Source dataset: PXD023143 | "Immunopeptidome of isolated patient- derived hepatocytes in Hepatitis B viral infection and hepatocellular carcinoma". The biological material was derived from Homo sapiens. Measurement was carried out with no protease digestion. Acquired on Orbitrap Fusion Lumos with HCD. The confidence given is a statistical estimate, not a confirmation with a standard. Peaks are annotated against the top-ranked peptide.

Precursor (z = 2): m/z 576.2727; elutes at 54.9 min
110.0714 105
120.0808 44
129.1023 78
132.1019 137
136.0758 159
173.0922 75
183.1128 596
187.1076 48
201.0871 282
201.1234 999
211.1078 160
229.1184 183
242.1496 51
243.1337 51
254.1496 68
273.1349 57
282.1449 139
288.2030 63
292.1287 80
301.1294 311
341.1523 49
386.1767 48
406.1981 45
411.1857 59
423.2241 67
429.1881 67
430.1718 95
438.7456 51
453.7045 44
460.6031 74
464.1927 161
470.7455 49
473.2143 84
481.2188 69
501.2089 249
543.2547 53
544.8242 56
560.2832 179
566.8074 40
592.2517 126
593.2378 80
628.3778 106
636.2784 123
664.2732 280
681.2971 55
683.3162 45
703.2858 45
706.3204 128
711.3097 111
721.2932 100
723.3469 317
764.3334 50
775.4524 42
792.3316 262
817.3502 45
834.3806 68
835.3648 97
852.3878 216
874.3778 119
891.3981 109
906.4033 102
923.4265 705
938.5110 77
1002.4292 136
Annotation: 132.1019 y1, 423.2241 y3, 560.2832 y4, 723.3469 y5, 852.3878 y6, 923.4265 y7, 229.1184 b2, 242.1496 y2-H2O, 243.1337 y2-NH3, 406.1981 y3-NH3, 543.2547 y4-NH3, 706.3204 y5-NH3, 834.3806 y6-H2O, 835.3648 y6-NH3, 906.4033 y7-NH3, 453.7045 y7-NH3++, 211.1078 b2-H2O, 282.1449 b3-H2O, 411.1857 b4-H2O, 711.3097 b6-H2O, 874.3778 b7-H2O, 1002.4292 b8-H2O, 201.1234 a2, 173.0922 int AE-CO, 201.0871 int AE, 273.1349 int YH-CO, 292.1287 int YQ, 301.1294 int YH, 429.1881 int HYQ, 430.1718 int EYH, 464.1927 int YHY, 501.2089 int AEYH, 592.2517 int YHYQ, 593.2378 int EYHY, 110.0714 Imm-H, 136.0758 Imm-Y
First choice: EVAEYHYQL [99%]
PTMs: none | Elemental formula: C53H74N12O17 | Bond coverage: 6 of 8 | Source protein: Superkiller complex protein 3 (SKIC3, Q6PGP7) | Position in protein: 452-460 | Species: Homo sapiens